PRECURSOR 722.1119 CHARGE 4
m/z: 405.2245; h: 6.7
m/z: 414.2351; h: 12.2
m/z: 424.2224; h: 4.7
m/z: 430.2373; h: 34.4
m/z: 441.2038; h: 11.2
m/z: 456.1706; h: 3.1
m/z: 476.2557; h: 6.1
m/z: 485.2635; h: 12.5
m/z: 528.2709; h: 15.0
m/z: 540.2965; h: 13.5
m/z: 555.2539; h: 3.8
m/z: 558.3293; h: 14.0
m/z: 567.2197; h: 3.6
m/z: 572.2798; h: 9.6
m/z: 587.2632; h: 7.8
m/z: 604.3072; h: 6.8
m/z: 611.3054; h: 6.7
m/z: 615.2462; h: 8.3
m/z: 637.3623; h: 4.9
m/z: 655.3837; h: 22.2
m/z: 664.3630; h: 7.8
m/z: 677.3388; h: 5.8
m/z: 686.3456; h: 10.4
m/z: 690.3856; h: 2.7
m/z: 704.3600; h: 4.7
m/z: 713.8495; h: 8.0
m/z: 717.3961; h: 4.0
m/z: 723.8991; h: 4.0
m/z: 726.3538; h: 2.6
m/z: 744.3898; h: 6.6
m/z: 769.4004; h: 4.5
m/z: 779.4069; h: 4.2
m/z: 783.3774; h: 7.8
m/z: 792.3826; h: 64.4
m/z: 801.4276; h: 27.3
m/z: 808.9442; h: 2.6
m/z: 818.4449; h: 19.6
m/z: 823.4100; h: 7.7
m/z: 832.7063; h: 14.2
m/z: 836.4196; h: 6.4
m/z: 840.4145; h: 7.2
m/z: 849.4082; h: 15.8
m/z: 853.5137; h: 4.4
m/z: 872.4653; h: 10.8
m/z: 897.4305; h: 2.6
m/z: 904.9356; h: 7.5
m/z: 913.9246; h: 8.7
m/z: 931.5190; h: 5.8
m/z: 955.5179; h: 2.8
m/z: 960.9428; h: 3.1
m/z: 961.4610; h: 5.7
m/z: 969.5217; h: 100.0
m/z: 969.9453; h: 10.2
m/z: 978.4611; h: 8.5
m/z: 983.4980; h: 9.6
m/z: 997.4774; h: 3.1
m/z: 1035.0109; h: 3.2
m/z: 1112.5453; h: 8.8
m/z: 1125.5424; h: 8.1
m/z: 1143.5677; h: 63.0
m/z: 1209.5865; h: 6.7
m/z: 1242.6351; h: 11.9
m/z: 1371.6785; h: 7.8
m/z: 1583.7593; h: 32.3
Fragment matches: 414.2351 (b4), 430.2373 (y4), 476.2557 (y9-H2O^2), 485.2635 (y9^2), 540.2965 (internal PAGWK), 558.3293 (y5), 572.2798 (y10^2), 615.2462 (internal PDEVC[Propionamide]), 637.3623 (b6-H2O), 655.3837 (b6), 677.3388 (y12-H2O^2), 686.3456 (y12^2), 783.3774 (y14-H2O^2), 792.3826 (y14^2), 801.4276 (y7), 818.4449 (b7), 849.4082 (y15^2), 872.4653 (y8), 913.9246 (y16^2), 931.5190 (b8), 969.5217 (y9), 1125.5424 (y10-H2O), 1143.5677 (y10), 1242.6351 (y11), 1371.6785 (y12), 1583.7593 (y14)
Match: TLQALQYIQENPDEVC[Propionamide]PAGWKPGEK
Estimated probability: 90%
Formula: C128H197N33O41S | Bonds covered: 15 of 24 | Protein match: 2-Cys peroxiredoxin BAS1, chloroplastic (BAS1, Q96291) | Protein positions: 226-250

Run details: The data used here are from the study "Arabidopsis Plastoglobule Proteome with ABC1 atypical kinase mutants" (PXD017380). The biological source of the sample is Arabidopsis thaliana. enzyme=trypsin. These spectra were measured on Q Exactive.